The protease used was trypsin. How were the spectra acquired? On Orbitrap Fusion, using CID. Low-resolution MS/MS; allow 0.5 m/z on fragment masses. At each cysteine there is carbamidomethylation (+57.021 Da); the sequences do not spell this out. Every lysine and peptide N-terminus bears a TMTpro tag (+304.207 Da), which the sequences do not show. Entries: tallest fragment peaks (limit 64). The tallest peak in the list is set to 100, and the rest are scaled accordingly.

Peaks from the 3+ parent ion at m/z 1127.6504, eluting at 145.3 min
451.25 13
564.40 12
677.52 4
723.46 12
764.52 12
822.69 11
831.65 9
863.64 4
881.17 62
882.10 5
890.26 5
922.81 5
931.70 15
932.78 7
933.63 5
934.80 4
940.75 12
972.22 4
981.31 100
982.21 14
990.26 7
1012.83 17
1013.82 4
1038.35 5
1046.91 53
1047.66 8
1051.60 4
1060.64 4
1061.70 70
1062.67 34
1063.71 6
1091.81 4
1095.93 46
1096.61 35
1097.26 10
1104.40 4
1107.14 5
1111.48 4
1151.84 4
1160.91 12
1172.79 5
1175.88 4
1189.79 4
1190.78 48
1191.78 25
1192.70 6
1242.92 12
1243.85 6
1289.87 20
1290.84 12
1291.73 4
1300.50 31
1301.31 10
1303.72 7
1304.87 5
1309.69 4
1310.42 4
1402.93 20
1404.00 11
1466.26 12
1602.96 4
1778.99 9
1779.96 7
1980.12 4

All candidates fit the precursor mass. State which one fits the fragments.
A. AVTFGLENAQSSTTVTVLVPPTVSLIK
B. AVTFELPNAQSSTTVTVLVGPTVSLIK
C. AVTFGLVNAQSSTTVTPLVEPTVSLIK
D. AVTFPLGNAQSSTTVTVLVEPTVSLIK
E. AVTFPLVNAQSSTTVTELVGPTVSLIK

D, peptide AVTFPLGNAQSSTTVTVLVEPTVSLIK. Series b and y, matched ions: 9 for A, 9 for B, 13 for C, 17 for D and 11 for E.

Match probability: 0.99
Ion assignments: 981.31 is b17-H2O^2; 1061.70 is y7; 881.17 is b15-H2O^2; 1046.91 is b18^2; 1190.78 is y8; 1095.93 is b19^2; 1062.67 is y7 M+1; 1300.50 is b23-H2O^2; 1191.78 is y8 M+1; 1289.87 is y9; 1402.93 is y10; 931.70 is b16-H2O^2; 451.25 is y1; 764.52 is y4; 940.75 is b16^2; 1160.91 is b20^2; 564.40 is y2; 723.46 is b4; 1290.84 is y9 M+1; 1466.26 is b26^2; 1404.00 is y10 M+1; 831.65 is b14-H2O^2; 1778.99 is b15; 990.26 is b17^2; 1779.96 is b15 M+1; 1303.72 is b10; 1172.79 is y8-H2O; 933.63 is b6; 890.26 is b15^2; 1304.87 is b10 M+1; 677.52 is y3; 1151.84 is b20-H2O^2; 1175.88 is b9; 1602.96 is y12; 934.80 is b6 M+1; 863.64 is y5